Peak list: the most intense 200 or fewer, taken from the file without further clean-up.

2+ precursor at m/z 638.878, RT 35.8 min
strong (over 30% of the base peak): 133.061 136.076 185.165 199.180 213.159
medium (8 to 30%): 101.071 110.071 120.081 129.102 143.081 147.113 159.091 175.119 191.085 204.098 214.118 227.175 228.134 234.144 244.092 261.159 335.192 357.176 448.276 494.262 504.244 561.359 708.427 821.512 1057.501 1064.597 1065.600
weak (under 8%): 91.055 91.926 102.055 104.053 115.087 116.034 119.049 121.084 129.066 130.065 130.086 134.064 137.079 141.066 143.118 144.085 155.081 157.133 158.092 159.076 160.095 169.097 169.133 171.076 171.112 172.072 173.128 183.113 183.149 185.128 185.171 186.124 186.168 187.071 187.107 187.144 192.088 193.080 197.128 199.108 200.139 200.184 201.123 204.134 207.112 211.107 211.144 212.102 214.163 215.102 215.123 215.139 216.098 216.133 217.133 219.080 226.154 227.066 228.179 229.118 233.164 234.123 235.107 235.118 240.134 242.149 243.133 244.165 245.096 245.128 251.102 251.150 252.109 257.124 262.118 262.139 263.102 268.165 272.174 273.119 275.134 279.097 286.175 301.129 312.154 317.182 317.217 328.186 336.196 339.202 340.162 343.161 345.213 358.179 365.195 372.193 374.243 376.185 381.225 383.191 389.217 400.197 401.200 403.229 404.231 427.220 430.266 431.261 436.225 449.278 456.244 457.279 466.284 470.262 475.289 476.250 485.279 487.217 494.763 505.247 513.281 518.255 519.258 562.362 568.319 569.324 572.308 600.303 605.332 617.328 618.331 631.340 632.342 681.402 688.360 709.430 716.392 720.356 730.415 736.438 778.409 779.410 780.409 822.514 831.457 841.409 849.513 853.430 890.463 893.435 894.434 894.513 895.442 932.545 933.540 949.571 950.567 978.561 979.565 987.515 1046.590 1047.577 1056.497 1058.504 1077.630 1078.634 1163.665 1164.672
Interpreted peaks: [(185.165, "a2"), (213.159, "b2"), (120.081, "imm(F)"), (1064.597, "y9"), (335.192, "y3"), (708.427, "y6"), (129.102, "y1-18"), (357.176, "internal DQL"), (1065.600, "y9 M+1"), (448.276, "y4"), (147.113, "y1"), (101.071, "imm(Q)"), (561.359, "y5"), (821.512, "y7"), (234.144, "y2"), (504.244, "internal DQLF"), (130.086, "y1-17"), (186.168, "a2 M+1"), (709.430, "y6 M+1"), (328.186, "b3"), (374.243, "internal LFL"), (343.161, "internal VDQ"), (1163.665, "y10"), (456.244, "b4"), (932.545, "y8-17"), (949.571, "y8"), (822.514, "y7 M+1"), (1164.672, "y10 M+1"), (121.084, "imm(F) M+1"), (430.266, "y4-18"), (1047.577, "y9-17"), (214.163, "b2 M+1"), (950.567, "y8 M+1"), (389.217, "internal QLF"), (449.278, "y4 M+1"), (336.196, "y3 M+1"), (216.133, "y2-18"), (1046.590, "y9-18"), (562.362, "y5 M+1"), (358.179, "internal DQL M+1"), (505.247, "internal DQLF M+1"), (466.284, "y8-18^2"), (475.289, "y8^2"), (317.182, "y3-18"), (933.540, "y8-17 M+1"), (716.392, "b6")]
Sequence: IVDQLFLLTSK (very high, 99%)
Modified residues: none; Chemical formula: C60H101N13O17; Calculated monoisotopic mass: 1275.7438 Da; Matched intensity: 40%; Taxon: Acetivibrio thermocellus; Neutral mass: 1275.741 Da; Order taken from the database: none

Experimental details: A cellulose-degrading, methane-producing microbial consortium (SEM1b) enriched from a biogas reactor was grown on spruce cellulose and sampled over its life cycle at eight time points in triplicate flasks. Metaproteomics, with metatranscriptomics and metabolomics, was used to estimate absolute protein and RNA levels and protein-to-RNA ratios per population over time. Sample conditions: organism: SEM1b microbial consortium (Ruminiclostridium thermocellum, Coprothermobacter proteolyticus, Methanothermobacter thermautotrophicus and others); material: cells from culture; medium: spruce cellulose medium; time: 18 h. Proteolysis was carried out with trypsin. The fragmentation method was HCD, and the measurements were made on Q Exactive.